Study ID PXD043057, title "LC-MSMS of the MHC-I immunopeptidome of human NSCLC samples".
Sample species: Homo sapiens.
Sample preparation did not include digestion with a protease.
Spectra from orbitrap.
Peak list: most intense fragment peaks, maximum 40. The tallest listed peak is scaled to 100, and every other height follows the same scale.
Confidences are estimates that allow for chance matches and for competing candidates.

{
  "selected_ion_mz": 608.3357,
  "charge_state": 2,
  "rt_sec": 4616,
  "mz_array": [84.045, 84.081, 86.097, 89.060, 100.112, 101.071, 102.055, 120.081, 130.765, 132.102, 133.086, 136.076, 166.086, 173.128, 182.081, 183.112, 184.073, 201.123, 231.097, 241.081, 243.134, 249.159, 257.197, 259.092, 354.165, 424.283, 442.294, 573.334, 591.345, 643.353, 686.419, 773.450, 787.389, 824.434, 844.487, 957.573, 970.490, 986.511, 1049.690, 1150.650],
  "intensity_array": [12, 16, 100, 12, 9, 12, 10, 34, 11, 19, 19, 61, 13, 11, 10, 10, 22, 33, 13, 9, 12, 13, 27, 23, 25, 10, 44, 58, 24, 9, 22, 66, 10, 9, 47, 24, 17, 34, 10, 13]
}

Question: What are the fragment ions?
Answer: 132.102 [y1 +L] | 573.334 [y5] | 686.419 [y6 +L] | 773.450 [y7 +S] | 844.487 [y8 +A] | 957.573 [y9 +L] | 259.092 [b2 +EE] | 241.081 [b2-H2O] | 354.165 [b3-H2O] | 102.055 [a1] | 231.097 [a2] | 173.128 [int. SL-CO] | 183.112 [int. SL-H2O] | 201.123 [int. SL] | 243.134 [int. EL] | 84.045 [imm(E-H2O)] | 86.097 [imm(L/I)]

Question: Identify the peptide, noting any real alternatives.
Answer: EELASLGLDRL, probability 99%

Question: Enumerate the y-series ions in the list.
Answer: y1, y5, y6, y7, y8 and y9.

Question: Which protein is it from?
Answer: Splicing factor 3A subunit 3 (SF3A3, Q12874), residues 253 to 263.